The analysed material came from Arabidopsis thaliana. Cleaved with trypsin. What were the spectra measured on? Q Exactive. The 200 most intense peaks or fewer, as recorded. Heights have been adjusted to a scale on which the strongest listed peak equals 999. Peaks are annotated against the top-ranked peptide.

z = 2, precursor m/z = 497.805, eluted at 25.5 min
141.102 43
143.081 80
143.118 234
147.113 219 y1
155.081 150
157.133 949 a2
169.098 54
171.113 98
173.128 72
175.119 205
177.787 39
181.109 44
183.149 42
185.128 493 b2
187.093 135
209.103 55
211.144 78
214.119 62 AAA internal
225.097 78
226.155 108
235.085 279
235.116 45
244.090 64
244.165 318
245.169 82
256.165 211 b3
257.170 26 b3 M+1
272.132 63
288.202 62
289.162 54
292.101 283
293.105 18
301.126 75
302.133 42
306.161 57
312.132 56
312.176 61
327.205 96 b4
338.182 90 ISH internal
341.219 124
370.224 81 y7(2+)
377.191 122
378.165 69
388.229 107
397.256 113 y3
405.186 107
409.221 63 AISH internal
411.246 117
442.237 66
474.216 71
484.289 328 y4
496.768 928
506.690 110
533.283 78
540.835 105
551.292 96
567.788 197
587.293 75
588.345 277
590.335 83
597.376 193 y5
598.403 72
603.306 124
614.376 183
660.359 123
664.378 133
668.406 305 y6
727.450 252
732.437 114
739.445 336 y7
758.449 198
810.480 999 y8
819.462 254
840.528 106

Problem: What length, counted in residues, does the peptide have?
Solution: A total of 10 residues.

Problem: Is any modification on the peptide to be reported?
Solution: None.

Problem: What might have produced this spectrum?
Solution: AIAAAISHLK
P(correct): 99%

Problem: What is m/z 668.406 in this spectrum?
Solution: m/z 668.406 = y6; the last 6 residues (AISHLK), charge 1+.

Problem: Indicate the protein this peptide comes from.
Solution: E3 UFM1-protein ligase 1 homolog (At3g46220, Q9LX73), residues 728 to 737; it is shared, with other genes numbering 3.

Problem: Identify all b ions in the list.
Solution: b2, b3 and b4.